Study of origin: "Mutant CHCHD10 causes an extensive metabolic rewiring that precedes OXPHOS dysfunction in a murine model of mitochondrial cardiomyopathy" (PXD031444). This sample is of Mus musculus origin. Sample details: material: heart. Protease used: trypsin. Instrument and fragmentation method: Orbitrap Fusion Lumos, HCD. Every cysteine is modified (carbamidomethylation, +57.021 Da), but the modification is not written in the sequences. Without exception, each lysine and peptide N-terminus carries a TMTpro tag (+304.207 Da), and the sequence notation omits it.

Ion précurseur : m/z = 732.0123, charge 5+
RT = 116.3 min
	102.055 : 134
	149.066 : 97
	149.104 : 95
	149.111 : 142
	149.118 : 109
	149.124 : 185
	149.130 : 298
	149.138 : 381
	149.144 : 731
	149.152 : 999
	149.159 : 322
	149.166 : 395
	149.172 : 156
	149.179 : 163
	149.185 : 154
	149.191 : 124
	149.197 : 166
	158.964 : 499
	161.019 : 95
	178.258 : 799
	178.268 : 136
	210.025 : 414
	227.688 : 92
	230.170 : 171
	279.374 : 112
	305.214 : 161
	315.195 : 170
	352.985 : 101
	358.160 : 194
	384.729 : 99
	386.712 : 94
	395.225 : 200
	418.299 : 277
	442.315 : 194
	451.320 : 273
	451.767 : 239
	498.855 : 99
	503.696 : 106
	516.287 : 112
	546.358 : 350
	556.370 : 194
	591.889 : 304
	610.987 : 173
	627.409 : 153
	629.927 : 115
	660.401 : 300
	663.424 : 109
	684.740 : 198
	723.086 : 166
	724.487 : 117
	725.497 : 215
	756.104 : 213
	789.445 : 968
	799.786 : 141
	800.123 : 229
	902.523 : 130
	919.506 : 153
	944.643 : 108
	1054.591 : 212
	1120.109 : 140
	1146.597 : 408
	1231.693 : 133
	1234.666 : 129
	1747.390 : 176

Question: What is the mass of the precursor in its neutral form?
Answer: Neutral mass = 5 × (m/z − 1.00728) = 3655.025 Da.

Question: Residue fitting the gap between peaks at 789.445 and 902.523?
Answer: A residue mass of 113.084, that of leucine or isoleucine (L/I), matches the observed gap of 113.078.

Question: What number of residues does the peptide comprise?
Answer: 25 residues long.

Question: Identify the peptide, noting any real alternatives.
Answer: {"LQNEIEDLMVDVERSNAAAAALDKK": "very strong"}

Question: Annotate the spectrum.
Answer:
102.055  imm(E)
305.214  cleaved tag
358.160  IED internal
418.299  b1
442.315  y2++
451.320  y1
546.358  b2
556.370  y4++
591.889  y5++
627.409  y6++
660.401  b3
684.740  y14+++
723.086  y15+++
756.104  y16+++
789.445  b4
799.786  y17+++
800.123  y17+++ isotope
902.523  b5
1146.597  b7